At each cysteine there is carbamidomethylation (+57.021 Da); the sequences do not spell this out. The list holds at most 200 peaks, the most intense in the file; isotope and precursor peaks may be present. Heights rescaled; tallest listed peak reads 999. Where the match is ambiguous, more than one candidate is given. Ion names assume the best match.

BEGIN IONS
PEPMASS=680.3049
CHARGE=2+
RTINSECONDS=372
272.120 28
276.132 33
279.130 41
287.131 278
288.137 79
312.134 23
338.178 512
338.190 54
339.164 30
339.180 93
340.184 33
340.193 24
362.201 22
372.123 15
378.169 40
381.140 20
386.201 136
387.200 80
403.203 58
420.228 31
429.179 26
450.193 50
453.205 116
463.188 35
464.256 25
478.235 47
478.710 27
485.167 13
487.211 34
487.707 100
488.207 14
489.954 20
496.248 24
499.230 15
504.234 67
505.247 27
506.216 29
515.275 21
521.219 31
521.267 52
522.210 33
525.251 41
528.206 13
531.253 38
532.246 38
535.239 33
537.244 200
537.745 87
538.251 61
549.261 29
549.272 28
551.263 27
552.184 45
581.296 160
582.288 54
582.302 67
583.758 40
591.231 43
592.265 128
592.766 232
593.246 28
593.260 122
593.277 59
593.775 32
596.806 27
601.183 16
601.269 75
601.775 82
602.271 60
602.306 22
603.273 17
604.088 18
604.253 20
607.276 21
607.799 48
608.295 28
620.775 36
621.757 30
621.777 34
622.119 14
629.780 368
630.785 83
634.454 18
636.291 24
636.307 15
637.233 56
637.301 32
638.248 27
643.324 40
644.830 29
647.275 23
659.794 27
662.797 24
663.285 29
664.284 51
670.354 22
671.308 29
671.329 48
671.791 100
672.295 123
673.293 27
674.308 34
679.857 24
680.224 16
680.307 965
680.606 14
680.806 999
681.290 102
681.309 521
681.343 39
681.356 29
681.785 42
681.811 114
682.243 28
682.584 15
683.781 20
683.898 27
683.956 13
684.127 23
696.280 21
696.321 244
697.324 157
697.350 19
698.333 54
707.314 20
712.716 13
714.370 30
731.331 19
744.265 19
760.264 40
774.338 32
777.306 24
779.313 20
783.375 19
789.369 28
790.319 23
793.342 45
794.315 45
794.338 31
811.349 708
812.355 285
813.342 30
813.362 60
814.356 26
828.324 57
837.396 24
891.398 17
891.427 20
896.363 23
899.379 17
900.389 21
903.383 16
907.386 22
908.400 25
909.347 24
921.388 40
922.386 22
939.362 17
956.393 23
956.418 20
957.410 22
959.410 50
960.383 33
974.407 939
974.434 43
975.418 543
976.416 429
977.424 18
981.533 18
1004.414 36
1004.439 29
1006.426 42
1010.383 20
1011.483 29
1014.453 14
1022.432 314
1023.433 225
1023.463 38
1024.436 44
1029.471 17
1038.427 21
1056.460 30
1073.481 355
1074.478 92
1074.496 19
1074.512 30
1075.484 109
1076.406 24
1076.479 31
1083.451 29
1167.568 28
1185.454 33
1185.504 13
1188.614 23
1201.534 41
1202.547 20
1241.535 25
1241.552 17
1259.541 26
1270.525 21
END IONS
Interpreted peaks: 338.178 (y2 +YR), 453.205 (y3 +D), 581.296 (y4 +K), 696.321 (y5 +D), 811.349 (y6 +D), 974.407 (y7 +Y), 487.707 (y7++), 1073.481 (y8 +V), 537.244 (y8++), 1201.534 (y9 +Q), 601.269 (y9++), 629.780 (y10++ +G), 287.131 (b3 +TGQ), 386.201 (b4 +V), 549.272 (b5 +Y), 664.284 (b6 +D), 779.313 (b7 +D), 1022.432 (b9 +KD), 1185.504 (b10 +Y), 593.260 (b10++), 793.342 (y6-H2O), 794.315 (y6-NH3), 956.393 (y7-H2O), 478.710 (y7-H2O++), 1056.460 (y8-NH3), 592.265 (y9-H2O++), 592.766 (y9-NH3++), 1241.535 (y10-NH3), 620.775 (y10-H2O++), 531.253 (b5-H2O), 1004.439 (b9-H2O), 521.267 (a5), 636.291 (a6), 671.308 (prec-H2O++), 671.791 (prec-NH3++), 680.307 (prec++), 506.216 (internal QVYD), 522.210 (internal YDDK), 288.137 (b3 isotope), 339.180 (y2 isotope), 340.184 (y2 2nd isotope), 488.207 (y7++ isotope), 537.745 (y8++ isotope), 538.251 (y8++ 2nd isotope), 582.302 (y4 isotope), 601.775 (y9++ isotope), 672.295 (prec-NH3++ isotope), 680.806 (prec++ isotope), 681.309 (prec++ 2nd isotope), 697.324 (y5 isotope), 698.333 (y5 2nd isotope), 794.338 (y6-H2O isotope), 812.355 (y6 isotope), 813.362 (y6 2nd isotope), 975.418 (y7 isotope), 976.416 (y7 2nd isotope), 977.424 (y7 3rd isotope), 1023.433 (b9 isotope), 1024.436 (b9 2nd isotope), 1074.478 (y8 isotope), 1075.484 (y8 2nd isotope), 1076.479 (y8 3rd isotope), 1202.547 (y9 isotope)
Suggested sequence: TGQVYDDKDYR
Confidence in the match: 99%
Mods: none | Explained intensity: 72% | Cleavages seen: 10 of 10 | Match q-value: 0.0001 | Measured neutral mass: 1358.595 Da | Termini: one end was not made by the enzyme

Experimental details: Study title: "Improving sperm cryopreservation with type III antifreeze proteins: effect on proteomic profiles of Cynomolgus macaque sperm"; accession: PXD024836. Experimental condition: organism: Macaca fascicularis; material: sperm. The protease used was trypsin. Source instrument: timsTOF Pro.